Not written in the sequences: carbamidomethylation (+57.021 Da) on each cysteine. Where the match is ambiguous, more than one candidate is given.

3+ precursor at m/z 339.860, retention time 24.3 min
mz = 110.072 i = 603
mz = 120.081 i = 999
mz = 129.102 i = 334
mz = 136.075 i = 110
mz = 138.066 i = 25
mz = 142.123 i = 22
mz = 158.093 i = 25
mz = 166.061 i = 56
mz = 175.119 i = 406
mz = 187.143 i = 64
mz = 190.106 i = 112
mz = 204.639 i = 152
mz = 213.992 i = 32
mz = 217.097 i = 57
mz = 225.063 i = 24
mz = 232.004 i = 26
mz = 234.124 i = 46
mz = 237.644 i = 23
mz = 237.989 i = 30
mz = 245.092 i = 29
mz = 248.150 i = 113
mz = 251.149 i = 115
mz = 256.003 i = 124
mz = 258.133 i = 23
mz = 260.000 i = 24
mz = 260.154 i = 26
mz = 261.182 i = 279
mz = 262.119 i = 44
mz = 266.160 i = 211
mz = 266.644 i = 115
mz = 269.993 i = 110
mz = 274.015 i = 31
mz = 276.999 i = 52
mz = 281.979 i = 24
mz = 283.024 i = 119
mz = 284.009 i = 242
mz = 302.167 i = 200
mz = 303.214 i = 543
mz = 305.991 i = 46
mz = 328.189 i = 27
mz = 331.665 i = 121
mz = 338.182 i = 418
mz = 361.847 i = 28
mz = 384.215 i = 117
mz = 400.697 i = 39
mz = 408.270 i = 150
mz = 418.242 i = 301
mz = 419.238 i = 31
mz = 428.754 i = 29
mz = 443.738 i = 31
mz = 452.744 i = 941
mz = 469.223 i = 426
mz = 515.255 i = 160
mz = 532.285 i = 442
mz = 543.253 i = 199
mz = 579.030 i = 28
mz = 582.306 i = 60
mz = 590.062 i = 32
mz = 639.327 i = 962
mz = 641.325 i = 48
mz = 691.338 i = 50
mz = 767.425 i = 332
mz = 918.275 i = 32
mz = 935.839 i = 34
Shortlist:
  HIKGIMYR [almost certain]
Modified residues: none
Formula: C46H76N14O10S
Protein match: 5'-nucleotidase domain-containing protein 3 (NT5DC3, Q86UY8)
Location: 258-265
Species: Homo sapiens
Measured neutral mass: 1016.558 Da
Stretches of unproven order: H1-I2
Annotated peaks:
| m/z | ion |
|---|---|
| 110.072 | Imm-H |
| 136.075 | Imm-Y |
| 158.093 | y1-17 |
| 175.119 | y1 |
| 251.149 | b2 |
| 338.182 | y2 |
| 384.215 | y6^2 |
| 419.238 | b4-17 |
| 469.223 | y3 |
| 582.306 | y4 |
| 639.327 | y5 |
| 767.425 | y6 |

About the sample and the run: The analysed material came from Homo sapiens. Fragmentation method: HCD.